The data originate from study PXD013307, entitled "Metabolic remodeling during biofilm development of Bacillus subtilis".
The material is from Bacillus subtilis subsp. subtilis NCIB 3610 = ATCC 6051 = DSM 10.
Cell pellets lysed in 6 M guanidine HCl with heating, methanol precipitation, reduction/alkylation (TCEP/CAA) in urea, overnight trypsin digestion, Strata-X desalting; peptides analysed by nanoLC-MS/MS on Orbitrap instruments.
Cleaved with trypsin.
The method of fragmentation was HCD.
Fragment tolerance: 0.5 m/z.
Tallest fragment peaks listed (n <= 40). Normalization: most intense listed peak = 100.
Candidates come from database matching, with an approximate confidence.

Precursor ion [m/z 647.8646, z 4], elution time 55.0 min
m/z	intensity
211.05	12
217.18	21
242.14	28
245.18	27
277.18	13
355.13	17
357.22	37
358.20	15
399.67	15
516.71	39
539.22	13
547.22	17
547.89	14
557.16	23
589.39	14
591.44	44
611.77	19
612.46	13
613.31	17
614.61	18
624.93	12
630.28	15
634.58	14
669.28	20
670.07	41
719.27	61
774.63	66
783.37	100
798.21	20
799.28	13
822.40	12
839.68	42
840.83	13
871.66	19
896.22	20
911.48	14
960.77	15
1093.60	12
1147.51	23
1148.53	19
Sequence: ALEDAGIQIIQVDEPALREGLPLK
Probability correct: 0.90
Modified residues: none
Monoisotopic mass: 2587.4221 Da
Mass error: +2.8 ppm
Share of listed intensity explained: 50%
Cleavages seen: 10 of 23
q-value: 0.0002
Stretches of unproven order: A1-G6, P15-L21, P22-K24
Marked peaks:
242.14 → y2-H2O
357.22 → y3
539.22 → b6-H2O
547.22 → y10 2+
557.16 → b6
611.77 → y11 2+
669.28 → y12 2+
670.07 → b7
719.27 → y13 2+
783.37 → y14 2+
798.21 → b8
799.28 → b8 13C
839.68 → y15 2+
896.22 → y16 2+
911.48 → b9
1093.60 → y10